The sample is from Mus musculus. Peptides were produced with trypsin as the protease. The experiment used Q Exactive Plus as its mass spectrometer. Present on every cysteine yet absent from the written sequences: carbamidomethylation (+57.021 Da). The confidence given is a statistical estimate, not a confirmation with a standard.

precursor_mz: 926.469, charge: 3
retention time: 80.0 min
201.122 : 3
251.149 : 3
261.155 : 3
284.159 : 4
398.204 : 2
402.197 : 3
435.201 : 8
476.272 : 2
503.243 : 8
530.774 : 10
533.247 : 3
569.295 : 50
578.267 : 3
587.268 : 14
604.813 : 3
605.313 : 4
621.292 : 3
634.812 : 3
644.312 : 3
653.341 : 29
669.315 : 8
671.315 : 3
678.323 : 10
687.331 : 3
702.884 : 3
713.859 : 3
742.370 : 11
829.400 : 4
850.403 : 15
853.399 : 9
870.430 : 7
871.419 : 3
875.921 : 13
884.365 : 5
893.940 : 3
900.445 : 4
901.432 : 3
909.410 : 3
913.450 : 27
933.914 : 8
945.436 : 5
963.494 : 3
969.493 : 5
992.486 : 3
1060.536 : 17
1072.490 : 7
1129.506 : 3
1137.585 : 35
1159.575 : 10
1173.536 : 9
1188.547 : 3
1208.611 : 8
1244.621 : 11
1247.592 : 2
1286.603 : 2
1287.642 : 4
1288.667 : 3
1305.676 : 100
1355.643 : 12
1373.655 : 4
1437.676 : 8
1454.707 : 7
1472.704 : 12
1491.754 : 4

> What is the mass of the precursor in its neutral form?
Evaluating 3 × (m/z − 1.00728) gives 2776.385 Da.

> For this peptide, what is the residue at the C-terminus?
Lysine, K.

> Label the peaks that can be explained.
476.27 y4; 605.31 y5; 742.37 y6; 870.43 y7; 969.49 y8; 1137.59 y10; 569.30 y10(2+); 1208.61 y11; 604.81 y11(2+); 1305.68 y12; 653.34 y12(2+); 702.88 y13(2+); 1491.75 y14; 402.20 b4; 503.24 b5; 829.40 b9; 900.45 b10; 1072.49 b12; 1173.54 b13; 587.27 b13(2+); 1286.60 b14; 1373.66 b15; 687.33 b15(2+); 1472.70 b16; 853.40 y7-NH3; 1288.67 y12-NH3; 578.27 b13-H2O(2+); 634.81 b14-H2O(2+); 1355.64 b15-H2O; 678.32 b15-H2O(2+); 1454.71 b16-H2O; 201.12 int LS; 284.16 int SVP; 398.20 int PASAA

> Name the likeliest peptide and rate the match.
TKGDTPASAAGDTLSVPAPAVQHEDTIK
Confidence in the match: firm

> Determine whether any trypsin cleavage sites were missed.
n = 1; after K2.